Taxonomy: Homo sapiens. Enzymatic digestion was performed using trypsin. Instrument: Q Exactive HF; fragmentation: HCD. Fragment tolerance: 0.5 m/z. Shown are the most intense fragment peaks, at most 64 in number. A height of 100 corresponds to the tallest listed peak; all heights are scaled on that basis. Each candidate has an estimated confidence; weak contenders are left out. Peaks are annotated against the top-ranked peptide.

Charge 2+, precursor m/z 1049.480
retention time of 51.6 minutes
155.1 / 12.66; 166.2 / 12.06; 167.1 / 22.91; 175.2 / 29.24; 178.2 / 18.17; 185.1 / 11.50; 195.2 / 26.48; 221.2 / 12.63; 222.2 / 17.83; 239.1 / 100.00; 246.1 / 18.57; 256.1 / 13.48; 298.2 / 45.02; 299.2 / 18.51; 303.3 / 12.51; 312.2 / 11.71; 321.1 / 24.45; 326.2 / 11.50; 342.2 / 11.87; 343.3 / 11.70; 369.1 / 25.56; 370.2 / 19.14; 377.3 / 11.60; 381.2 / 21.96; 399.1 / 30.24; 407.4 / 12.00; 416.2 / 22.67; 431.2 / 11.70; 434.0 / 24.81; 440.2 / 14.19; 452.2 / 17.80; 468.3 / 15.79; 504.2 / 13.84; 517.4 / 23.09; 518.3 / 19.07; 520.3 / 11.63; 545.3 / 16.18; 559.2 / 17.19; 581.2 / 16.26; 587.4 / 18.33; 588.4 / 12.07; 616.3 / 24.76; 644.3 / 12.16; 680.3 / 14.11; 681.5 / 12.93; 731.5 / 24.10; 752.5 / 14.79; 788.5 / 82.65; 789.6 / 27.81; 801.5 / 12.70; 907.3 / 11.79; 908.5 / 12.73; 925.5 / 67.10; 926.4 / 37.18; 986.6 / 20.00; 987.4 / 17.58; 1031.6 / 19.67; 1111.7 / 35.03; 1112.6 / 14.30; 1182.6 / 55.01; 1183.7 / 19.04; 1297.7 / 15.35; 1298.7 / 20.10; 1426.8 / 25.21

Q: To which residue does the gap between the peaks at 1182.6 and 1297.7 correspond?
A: Between the peaks lies a gap of 115.1, matching aspartate (D), for which the residue mass is 115.0.

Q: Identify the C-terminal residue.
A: Arginine, symbol R.

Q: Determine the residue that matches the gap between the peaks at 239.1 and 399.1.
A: Gap: 160.0 | Match: cysteine (C) with carbamidomethylation | Residue mass: 160.0

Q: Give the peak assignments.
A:
y1 +R: 175.2
y5: 587.4
y7 +GS: 731.5
y8 +G: 788.5
y9 +H: 925.5
y10 +W: 1111.7
y11 +A: 1182.6
y12 +D: 1297.7
y13 +E: 1426.8
b2 +TH: 239.1
b3 +C[+57.0215]: 399.1
b4 +C[+57.0215]: 559.2
b8: 987.4
y2-H2O: 256.1
y9-NH3: 908.5
b2-H2O: 221.2
b3-H2O: 381.2
a5: 644.3
y8 M+1: 789.6
y9 M+1: 926.4
y10 M+1: 1112.6
y11 M+1: 1183.7

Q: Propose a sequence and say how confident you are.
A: THC[+57.0215]C[+57.0215]LEDAWHGGSSLLVR (firm, 99%)